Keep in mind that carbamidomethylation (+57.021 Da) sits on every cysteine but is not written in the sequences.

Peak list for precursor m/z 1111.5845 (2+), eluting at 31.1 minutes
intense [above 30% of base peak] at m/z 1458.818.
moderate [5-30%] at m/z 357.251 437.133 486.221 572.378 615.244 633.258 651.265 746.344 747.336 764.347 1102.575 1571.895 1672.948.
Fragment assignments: 357.251 y_3; 572.378 y_5; 1458.818 y_13; 1571.895 y_14; 1672.948 y_15; 437.133 b_4; 651.265 b_6; 764.347 b_7; 486.221 b_5-64; 633.258 b_6-18; 746.344 b_7-18; 1102.575 precursor-18(2+)
Candidate sequences:
1. N[Deamidated]SSM[Oxidation]LTLPLSLFDVDSKPLK (85%)
2. something else (15%)
Mods: deamidation on N1 and oxidation on M4 | Chemical formula: C99H164N22O33S | Bond coverage: 6 of 19 | Source protein: Ubl carboxyl-terminal hydrolase 18 (USP18, Q9UMW8) | Taxon: Homo sapiens | Neutral mass: 2221.154 Da

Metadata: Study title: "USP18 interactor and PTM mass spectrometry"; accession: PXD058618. Material from Homo sapiens was analysed. The study asks which features make USP18 specific for deconjugating ISG15, by comparison with its inactive paralog USP41. For mass spectrometry, USP18 was expressed in HEK293T cells, pulled down by FLAG immunoprecipitation (with FLAG-tagged ISG15), and the USP18 gel band was analysed for interactors and post-translational modifications against a control pulldown. Conditions of this sample: strain: HEK293T; material: cells (immunoprecipitate gel band); extract: anti-FLAG immunoprecipitation. Protease: trypsin. The instrument in this experiment was Q Exactive HF; ions were fragmented by HCD.